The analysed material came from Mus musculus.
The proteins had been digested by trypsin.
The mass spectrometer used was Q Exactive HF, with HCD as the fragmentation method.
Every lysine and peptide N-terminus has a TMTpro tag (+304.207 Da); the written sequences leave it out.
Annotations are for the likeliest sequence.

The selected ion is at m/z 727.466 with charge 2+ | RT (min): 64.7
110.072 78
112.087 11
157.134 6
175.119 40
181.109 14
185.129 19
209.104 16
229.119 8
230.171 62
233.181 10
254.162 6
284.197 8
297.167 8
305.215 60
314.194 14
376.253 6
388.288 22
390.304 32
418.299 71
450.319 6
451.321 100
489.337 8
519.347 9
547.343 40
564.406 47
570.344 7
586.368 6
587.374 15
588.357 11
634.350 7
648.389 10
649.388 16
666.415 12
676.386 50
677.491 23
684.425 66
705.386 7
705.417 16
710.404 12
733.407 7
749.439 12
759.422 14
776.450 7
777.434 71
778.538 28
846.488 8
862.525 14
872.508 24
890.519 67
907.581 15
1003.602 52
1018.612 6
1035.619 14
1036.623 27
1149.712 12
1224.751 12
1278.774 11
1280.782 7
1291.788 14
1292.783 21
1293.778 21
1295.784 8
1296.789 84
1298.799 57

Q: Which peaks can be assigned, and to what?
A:
451.321,y1 +K
564.406,y2 +L
677.491,y3 +L
778.538,y4 +T
907.581,y5 +E
1036.623,y6 +E
418.299,b1 +L
547.343,b2 +E
676.386,b3 +E
777.434,b4 +T
890.519,b5 +L
1003.602,b6 +L
1018.612,y6-H2O
759.422,b4-H2O
872.508,b5-H2O
390.304,a1
519.347,a2
648.389,a3
749.439,a4
862.525,a5
305.215,whole tag

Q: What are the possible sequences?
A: LEETLLK
Reliability: very strong

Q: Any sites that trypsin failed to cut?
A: Missed cleavages: none.

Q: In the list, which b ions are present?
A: b1, b2, b3, b4, b5 and b6.